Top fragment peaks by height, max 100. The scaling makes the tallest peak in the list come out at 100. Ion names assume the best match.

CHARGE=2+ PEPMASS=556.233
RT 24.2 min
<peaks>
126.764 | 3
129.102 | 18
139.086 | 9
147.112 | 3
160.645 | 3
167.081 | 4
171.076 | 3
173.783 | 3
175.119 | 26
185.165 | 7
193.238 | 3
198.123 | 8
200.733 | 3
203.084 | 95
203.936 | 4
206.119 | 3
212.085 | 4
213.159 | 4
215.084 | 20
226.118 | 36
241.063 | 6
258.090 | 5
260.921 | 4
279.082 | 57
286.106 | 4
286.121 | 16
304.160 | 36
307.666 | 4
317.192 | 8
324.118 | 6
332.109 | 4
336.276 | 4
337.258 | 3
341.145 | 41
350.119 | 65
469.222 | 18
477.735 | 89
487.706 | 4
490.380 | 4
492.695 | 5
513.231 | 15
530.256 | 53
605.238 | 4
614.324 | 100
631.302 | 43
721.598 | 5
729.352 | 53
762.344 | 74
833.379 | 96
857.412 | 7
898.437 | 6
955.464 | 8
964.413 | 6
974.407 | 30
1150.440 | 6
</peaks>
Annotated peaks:
| m/z | ion |
|---|---|
| 175.119 | y1 +R |
| 304.160 | y2 +E |
| 530.256 | y4 +PE |
| 631.302 | y5 +T |
| 762.344 | y6 +M |
| 833.379 | y7 +A |
| 964.413 | y8 +M |
| 279.082 | b2 +M(+15.99)M |
| 350.119 | b3 +A |
| 513.231 | y4-17 |
| 215.084 | b2-64 |
| 286.121 | b3-64 |
| 332.109 | b3-18 |
| 203.084 | int(MA) |
Sequence: M(+15.99)MAMTPEER
Est. probability: 90%
Other candidates: MM(+15.99)AMTPEER (confidence 10%)
Chemical formula: C43H74N12O16S3; Calculated monoisotopic mass: 1110.4508 Da; Intensity explained: 53%; Bonds covered: 7 of 8; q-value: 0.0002; Species: Candidatus Thiodictyon
Apparently also in the isolation window: GVPQDPAEAAR, 2+, precursor 555.78. Ions: y3 317.192, y6 614.324, y7 729.352, y8 857.412

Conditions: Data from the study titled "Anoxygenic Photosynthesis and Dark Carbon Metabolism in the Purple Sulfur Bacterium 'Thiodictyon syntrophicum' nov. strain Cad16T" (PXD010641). The sample was sourced from Candidatus Thiodictyon syntrophicum str. Cad16. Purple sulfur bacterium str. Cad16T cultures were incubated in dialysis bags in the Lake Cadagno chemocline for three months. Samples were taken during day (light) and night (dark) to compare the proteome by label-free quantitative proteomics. Recorded for this sample: strain: Cad16T; genome: GCA_002813775.1; material: cells from in situ dialysis bag culture; medium: autotrophic Pfennig's medium II; setting: Lake Cadagno chemocline, in situ. Proteins were subjected to digestion with trypsin. Mass spectrometer Q Exactive, fragmentation HCD.